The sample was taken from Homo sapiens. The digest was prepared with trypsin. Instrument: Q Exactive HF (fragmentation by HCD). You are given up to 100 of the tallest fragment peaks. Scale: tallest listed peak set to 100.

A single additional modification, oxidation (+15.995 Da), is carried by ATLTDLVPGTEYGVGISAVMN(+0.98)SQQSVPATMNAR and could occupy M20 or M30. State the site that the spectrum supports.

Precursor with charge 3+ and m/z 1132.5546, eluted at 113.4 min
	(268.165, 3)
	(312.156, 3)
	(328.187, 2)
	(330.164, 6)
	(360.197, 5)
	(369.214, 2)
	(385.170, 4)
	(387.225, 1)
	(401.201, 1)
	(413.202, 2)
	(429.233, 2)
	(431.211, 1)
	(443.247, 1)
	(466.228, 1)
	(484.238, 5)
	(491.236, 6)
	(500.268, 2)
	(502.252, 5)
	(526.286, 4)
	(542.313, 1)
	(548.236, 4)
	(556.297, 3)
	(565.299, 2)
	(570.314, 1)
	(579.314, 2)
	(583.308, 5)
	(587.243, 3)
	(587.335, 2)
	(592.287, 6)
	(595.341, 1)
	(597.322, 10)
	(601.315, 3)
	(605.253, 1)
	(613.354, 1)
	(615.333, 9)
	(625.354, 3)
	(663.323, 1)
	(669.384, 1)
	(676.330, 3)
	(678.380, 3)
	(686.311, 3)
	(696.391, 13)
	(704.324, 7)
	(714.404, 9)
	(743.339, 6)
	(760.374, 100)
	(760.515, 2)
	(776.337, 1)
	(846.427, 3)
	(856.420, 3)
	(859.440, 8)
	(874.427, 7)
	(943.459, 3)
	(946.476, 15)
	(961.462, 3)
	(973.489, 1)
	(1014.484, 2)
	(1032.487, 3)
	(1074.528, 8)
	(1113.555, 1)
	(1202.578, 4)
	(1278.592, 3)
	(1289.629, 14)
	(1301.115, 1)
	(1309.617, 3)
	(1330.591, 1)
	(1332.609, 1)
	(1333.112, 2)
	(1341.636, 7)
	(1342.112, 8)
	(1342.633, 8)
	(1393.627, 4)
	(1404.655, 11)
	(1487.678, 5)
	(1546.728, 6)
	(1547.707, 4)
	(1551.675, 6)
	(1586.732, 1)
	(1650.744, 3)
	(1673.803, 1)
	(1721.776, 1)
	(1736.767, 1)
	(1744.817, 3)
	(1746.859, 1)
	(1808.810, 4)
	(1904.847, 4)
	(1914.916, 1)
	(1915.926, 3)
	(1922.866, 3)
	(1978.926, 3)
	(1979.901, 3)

Checked against y7 at 760.374, y9 at 946.476 and y12 at 1289.629: M20 fits, no fit for M30. M20 is the modified position, so the peptide reads ATLTDLVPGTEYGVGISAVM(+15.99)N(+0.98)SQQSVPATMNAR.

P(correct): 99%
Annotation: 268.17 (b3-H2O); 312.16 (int LTD-H2O); 328.19 (int DLV); 330.16 (int LTD); 360.20 (y3); 369.21 (b4-H2O); 385.17 (int PGTE); 387.23 (b4); 429.23 (int TDLV); 431.21 (int TLTD); 443.25 (int LTDL); 484.24 (b5-H2O); 491.24 (y4); 502.25 (b5); 548.24 (int PGTEY); 587.34 (a6); 592.29 (y5); 597.32 (b6-H2O); 605.25 (int PGTEYG); 615.33 (b6); 663.32 (y6); 696.39 (b7-H2O); 714.40 (b7); 743.34 (y7-NH3); 760.37 (y7); 776.34 (y14(2+)); 859.44 (y8); 946.48 (y9); 961.46 (y18(2+)); 1074.53 (y10); 1202.58 (y11); 1289.63 (y12); 1309.62 (y26-CH4SO(2+)); 1332.61 (y26-H2O(2+)); 1333.11 (y26-NH3(2+)); 1341.64 (y26(2+)); 1404.66 (y13); 1487.68 (y14-CH4SO); 1546.73 (y30-H2O(2+)); 1551.68 (y14); 1650.74 (y15); 1721.78 (y16); 1744.82 (y17-CH4SO); 1808.81 (y17); 1904.85 (y18-NH3); 1914.92 (y19-CH4SO); 1978.93 (y19)